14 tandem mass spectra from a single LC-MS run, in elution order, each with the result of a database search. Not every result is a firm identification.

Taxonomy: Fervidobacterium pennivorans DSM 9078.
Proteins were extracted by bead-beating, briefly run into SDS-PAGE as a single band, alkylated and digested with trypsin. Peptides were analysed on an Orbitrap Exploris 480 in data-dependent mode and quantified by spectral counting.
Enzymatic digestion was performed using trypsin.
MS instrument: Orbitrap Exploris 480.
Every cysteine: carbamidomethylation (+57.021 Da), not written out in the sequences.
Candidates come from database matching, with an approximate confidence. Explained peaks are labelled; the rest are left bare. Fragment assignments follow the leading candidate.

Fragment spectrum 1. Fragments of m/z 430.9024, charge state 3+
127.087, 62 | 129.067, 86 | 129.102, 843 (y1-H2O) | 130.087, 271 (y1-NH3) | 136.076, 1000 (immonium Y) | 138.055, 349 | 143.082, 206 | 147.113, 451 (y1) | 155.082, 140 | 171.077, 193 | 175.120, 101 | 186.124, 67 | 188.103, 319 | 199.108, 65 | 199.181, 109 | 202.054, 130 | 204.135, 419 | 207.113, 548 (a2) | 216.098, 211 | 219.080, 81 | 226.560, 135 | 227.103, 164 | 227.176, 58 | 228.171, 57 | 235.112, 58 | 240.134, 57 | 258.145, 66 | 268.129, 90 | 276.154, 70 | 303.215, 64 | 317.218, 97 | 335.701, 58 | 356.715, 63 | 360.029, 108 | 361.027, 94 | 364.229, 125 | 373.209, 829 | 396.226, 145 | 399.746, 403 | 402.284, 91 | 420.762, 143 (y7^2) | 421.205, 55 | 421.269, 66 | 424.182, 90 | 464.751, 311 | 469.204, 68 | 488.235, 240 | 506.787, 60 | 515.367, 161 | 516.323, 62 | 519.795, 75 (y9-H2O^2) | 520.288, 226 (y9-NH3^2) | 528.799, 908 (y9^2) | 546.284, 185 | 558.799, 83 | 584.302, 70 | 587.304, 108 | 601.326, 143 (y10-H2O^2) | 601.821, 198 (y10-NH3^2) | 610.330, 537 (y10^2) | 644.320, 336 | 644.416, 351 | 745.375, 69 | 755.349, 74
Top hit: AYTDRNGRPLK, leaning, 80%
Probably co-isolated: NTGVDPEK, 2+, precursor 430.21. Ions: b2 216.098, y2 276.154, y3 373.209, y4 488.235, y5 587.304, y7 745.375

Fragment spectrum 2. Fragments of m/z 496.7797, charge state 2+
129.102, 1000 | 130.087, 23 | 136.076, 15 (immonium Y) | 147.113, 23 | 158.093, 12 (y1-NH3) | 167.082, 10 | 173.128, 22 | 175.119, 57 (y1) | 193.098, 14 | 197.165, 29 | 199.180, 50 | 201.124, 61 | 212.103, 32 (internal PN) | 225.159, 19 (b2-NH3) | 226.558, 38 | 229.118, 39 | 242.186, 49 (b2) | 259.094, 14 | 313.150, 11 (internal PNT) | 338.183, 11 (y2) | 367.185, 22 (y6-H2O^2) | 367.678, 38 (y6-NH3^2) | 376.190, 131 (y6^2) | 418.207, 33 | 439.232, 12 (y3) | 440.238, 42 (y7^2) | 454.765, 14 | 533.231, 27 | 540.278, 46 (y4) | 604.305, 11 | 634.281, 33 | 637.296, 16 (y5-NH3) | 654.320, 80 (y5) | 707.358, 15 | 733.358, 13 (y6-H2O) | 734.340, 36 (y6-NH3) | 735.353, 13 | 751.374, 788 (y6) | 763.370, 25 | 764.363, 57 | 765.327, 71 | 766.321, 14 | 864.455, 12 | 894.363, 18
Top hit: LKPNTTYR, confident, 99%
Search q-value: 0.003; Species: Fervidobacterium pennivorans

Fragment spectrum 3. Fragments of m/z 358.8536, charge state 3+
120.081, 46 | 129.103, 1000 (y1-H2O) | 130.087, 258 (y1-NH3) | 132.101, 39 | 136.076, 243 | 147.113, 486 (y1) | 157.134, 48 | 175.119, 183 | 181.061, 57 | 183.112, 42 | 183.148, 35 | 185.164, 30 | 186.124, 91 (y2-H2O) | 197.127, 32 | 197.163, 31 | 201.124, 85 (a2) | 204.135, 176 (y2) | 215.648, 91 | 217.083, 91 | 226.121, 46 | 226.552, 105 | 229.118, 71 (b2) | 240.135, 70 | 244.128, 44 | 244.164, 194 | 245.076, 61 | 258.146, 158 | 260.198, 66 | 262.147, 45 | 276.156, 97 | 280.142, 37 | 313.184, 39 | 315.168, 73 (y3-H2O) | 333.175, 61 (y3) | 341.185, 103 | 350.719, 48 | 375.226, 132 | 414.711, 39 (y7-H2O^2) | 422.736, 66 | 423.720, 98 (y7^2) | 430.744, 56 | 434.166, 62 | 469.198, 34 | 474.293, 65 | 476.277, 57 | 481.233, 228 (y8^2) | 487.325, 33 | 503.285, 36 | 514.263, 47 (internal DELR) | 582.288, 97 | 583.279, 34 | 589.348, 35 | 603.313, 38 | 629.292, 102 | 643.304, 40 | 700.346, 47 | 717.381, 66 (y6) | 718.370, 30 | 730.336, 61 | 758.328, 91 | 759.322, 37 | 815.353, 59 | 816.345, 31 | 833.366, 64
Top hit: LDELRDEGK, fairly confident, 85%
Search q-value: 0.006; Species: Homo sapiens

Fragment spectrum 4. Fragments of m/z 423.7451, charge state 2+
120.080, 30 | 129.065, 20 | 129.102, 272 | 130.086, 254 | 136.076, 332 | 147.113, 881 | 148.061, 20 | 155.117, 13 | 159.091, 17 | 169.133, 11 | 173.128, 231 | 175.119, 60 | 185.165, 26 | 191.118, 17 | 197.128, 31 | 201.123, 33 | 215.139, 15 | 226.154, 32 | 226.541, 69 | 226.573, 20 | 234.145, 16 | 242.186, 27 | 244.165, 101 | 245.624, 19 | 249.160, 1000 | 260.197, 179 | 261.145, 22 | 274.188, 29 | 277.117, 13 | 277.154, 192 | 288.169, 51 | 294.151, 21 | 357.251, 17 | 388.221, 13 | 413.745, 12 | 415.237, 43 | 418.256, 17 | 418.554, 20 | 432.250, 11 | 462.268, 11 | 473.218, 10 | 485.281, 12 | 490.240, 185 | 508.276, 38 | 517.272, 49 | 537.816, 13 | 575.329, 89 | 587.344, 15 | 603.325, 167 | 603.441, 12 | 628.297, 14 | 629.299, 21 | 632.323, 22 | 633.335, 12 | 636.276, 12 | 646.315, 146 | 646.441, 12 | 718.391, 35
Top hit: no confident match

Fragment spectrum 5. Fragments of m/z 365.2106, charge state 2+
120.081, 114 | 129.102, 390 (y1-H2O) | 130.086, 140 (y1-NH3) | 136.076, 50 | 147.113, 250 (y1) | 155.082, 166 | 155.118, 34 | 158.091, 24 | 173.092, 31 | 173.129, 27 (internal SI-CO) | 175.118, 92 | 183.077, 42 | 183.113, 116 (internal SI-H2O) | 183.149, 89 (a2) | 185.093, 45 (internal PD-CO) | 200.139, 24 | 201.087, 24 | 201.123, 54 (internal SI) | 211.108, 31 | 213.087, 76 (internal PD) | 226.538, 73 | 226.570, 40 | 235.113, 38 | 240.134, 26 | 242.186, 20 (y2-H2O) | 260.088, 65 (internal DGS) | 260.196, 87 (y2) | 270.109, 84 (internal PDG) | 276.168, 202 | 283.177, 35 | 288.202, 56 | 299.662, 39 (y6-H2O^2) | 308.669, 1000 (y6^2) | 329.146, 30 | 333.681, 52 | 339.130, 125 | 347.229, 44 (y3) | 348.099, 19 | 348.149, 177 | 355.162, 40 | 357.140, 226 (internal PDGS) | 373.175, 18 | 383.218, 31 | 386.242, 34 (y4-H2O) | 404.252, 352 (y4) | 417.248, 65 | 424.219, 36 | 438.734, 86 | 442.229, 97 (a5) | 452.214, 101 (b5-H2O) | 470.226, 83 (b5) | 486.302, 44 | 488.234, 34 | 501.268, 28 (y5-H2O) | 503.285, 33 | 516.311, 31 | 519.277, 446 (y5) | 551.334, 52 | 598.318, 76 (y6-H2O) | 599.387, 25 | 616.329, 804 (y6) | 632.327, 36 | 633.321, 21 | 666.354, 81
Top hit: LPDGSIK, confident, 98%
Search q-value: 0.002; Species: Fervidobacterium pennivorans

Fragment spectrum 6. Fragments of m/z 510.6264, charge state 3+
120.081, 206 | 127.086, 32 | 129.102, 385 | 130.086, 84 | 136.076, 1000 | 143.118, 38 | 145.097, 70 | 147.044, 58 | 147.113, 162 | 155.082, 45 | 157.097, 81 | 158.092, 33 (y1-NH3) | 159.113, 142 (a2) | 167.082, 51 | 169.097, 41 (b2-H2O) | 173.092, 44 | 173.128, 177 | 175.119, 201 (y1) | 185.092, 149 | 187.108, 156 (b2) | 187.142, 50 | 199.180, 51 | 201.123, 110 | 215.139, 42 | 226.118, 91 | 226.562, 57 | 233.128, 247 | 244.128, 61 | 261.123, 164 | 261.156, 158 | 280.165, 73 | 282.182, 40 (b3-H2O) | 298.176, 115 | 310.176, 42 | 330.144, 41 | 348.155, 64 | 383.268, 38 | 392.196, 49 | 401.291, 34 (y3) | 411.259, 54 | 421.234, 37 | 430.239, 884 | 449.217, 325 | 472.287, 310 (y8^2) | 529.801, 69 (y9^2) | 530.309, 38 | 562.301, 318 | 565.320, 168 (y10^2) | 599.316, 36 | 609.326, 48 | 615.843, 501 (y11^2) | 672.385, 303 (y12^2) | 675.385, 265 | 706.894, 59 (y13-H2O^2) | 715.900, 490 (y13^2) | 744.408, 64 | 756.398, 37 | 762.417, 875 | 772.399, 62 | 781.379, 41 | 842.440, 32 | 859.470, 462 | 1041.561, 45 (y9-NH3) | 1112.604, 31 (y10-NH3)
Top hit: VSITADSGRLELIR, confident, 99%
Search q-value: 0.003; Species: Fervidobacterium pennivorans

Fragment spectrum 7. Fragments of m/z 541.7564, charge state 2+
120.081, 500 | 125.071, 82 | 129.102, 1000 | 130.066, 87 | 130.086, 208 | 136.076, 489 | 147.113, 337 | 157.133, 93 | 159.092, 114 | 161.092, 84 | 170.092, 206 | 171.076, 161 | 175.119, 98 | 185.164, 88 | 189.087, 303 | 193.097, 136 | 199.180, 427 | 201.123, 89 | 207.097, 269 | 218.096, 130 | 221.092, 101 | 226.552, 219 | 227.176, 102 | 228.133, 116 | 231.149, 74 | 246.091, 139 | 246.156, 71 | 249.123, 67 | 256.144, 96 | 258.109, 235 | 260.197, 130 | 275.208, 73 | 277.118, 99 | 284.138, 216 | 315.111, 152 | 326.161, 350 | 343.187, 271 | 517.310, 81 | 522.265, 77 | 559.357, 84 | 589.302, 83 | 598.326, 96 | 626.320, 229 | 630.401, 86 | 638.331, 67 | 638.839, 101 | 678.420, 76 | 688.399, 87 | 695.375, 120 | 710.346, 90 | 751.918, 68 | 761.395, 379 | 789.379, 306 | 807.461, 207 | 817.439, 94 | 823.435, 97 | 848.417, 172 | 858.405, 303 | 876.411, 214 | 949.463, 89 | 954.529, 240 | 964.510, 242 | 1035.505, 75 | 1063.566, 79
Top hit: unassigned
Part of the spectrum fits: KFEFASIIK, 2+, precursor 541.82. Ions: y1 147.113, y2 260.197, y6 678.420, b6 710.346, y7 807.461, b7 823.435, y8 954.529

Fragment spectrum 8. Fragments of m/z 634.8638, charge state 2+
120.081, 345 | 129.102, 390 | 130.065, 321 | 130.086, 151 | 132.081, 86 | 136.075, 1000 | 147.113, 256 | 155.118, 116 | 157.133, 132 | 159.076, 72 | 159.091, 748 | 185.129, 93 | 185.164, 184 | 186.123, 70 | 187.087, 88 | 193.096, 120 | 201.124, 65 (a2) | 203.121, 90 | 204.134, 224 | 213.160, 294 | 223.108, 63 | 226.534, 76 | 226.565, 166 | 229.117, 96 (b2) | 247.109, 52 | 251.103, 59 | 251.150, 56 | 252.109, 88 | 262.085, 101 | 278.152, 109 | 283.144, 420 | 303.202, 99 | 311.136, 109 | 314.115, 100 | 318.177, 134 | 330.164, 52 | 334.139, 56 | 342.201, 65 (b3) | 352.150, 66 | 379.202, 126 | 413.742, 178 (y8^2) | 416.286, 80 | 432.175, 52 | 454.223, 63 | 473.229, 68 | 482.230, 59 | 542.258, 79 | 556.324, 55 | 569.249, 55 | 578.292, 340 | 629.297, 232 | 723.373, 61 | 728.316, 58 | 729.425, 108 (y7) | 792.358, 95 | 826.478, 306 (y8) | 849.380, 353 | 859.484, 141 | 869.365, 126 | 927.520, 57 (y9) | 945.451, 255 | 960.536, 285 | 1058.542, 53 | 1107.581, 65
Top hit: IDITPPTVVTGR, leaning, 65%
Probably co-isolated: VMNHSWGGWGYSYTMK, 3+, precursor 635.28. Ions: y1 147.113, y2 278.152, y3 379.202, b5 569.249, y5 629.297, y6 792.358, y7 849.380, b8 869.365

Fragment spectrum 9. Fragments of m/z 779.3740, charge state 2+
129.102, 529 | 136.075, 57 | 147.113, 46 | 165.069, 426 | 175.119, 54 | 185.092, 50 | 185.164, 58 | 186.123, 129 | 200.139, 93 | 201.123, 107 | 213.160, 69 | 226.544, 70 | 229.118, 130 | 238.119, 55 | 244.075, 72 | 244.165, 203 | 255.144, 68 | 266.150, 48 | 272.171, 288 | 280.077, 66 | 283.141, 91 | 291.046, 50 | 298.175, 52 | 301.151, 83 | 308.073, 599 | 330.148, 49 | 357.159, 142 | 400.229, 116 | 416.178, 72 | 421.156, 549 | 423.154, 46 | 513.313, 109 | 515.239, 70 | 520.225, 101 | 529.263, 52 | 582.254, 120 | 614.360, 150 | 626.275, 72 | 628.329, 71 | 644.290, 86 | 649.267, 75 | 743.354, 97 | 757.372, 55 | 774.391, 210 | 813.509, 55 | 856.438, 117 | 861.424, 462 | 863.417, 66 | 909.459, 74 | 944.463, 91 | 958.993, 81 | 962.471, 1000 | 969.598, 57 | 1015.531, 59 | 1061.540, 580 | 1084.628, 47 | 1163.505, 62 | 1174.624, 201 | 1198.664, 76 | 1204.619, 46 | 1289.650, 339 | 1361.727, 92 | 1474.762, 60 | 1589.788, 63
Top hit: no confident match
Part of the spectrum fits: M(ox)CLVEVDGKDIVTSCTLQPR, 3+, precursor 779.71. Ions: y1 175.119, y2 272.171, b2 308.073, y3 400.229, b3 421.156, y4 513.313, b4 520.225, y5 614.360, b5 649.267, y6 774.391, y7 861.424, y8 962.471, y9 1061.540, b10 1163.505, y10 1174.624, y11 1289.650, y13 1474.762, y14 1589.788

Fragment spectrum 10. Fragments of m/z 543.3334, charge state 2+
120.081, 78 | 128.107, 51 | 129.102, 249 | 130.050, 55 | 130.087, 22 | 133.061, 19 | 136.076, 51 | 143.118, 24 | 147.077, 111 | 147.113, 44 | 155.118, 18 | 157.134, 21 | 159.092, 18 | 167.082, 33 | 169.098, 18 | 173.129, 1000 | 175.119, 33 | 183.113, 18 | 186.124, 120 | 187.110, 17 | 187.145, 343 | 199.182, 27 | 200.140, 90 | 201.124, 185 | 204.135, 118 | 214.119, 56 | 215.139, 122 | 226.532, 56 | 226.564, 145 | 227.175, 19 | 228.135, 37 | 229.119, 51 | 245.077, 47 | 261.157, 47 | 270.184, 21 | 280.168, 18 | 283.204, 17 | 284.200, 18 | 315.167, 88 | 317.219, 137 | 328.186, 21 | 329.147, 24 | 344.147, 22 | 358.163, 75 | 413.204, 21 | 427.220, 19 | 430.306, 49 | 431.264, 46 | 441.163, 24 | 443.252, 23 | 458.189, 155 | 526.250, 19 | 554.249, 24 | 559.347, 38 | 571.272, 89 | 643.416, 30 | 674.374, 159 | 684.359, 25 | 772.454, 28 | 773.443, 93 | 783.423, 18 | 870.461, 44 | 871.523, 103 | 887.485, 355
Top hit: not identified
Part of the spectrum fits: SINVDEIIGK, 2+, precursor 544.30. Ions: y1 147.113, b2 201.124, y2 204.135, b3 315.167, y3 317.219, y4 430.306, y5 559.347, y6 674.374, y7 773.443, y8 887.485

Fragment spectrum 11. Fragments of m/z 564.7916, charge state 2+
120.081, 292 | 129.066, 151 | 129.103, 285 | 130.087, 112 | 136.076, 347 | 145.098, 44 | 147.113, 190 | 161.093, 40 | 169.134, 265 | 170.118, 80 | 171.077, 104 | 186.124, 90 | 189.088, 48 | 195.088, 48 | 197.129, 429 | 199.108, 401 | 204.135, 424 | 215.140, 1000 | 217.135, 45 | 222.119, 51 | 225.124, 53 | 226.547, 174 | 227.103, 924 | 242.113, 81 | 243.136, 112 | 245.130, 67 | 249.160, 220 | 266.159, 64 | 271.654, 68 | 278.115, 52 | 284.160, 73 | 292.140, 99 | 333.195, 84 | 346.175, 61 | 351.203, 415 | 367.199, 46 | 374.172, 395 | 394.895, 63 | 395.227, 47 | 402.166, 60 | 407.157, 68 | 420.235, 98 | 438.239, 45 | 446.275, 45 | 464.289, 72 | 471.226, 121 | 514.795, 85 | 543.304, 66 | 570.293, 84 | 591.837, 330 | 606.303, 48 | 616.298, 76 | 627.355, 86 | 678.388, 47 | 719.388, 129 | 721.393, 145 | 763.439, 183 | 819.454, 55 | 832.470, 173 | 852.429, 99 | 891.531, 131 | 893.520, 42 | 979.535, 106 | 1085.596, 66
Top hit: no peptide assigned

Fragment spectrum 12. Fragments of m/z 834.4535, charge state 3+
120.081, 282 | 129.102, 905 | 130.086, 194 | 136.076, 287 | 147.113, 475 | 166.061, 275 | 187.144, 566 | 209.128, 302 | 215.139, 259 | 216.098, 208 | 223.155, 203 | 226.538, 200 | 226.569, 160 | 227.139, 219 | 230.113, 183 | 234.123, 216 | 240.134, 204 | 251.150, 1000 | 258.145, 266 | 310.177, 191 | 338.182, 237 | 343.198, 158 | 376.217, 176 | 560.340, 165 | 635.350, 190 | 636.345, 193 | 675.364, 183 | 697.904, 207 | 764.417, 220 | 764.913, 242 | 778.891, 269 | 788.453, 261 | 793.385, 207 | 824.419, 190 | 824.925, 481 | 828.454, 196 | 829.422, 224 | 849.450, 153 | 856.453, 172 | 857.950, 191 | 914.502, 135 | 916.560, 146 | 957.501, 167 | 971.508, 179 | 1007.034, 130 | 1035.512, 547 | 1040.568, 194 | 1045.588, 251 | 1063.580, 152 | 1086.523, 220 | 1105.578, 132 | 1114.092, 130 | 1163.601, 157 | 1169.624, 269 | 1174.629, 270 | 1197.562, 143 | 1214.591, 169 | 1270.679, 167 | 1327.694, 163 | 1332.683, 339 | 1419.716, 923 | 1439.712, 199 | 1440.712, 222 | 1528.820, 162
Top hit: none found
Part of the spectrum fits: LHSYEALTNAFLYK, 2+, precursor 835.43. Ions: y1 147.113, b2 251.150, y2 310.177, b3 338.182, y7 856.453, y10 1169.624, y11 1332.683, y12 1419.716

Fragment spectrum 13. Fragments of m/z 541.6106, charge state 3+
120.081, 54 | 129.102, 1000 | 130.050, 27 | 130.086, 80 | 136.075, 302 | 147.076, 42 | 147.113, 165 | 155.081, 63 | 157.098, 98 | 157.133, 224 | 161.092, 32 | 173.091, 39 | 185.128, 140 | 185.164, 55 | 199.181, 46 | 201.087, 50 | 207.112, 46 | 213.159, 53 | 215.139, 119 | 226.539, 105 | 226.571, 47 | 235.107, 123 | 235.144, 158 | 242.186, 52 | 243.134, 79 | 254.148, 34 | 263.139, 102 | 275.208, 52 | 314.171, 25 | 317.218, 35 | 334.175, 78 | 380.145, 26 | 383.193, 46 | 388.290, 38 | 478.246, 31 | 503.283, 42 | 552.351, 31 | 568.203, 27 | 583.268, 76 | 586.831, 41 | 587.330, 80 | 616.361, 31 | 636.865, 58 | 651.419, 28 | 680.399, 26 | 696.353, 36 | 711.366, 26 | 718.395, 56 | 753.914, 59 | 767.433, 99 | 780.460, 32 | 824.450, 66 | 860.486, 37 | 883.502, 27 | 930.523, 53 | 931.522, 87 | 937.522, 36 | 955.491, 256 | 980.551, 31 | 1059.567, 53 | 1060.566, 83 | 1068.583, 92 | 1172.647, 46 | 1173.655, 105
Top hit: none found
Part of the spectrum fits: IAYVLEADKLADAVK, 3+, precursor 540.31. Ions: y1 147.113, b2 185.128, y3 317.218, y5 503.283, y9 930.523, y10 1059.567, y11 1172.647

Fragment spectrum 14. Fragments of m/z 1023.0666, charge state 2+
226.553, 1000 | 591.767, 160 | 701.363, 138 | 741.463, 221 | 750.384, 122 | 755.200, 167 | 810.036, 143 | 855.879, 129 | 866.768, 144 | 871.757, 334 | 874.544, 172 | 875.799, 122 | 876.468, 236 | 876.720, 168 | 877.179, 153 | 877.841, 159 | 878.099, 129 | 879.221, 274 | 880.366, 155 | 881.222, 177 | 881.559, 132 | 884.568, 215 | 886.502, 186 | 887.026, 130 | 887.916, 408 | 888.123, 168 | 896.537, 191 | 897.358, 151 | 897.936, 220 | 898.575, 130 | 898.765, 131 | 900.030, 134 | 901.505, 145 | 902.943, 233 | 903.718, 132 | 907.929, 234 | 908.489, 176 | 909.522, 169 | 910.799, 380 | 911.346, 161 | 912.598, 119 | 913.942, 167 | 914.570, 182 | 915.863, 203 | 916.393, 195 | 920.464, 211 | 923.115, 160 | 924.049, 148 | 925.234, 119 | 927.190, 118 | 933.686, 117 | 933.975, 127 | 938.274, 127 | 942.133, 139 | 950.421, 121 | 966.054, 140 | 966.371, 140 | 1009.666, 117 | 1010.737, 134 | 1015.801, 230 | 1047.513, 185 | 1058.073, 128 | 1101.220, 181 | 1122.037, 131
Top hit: unassigned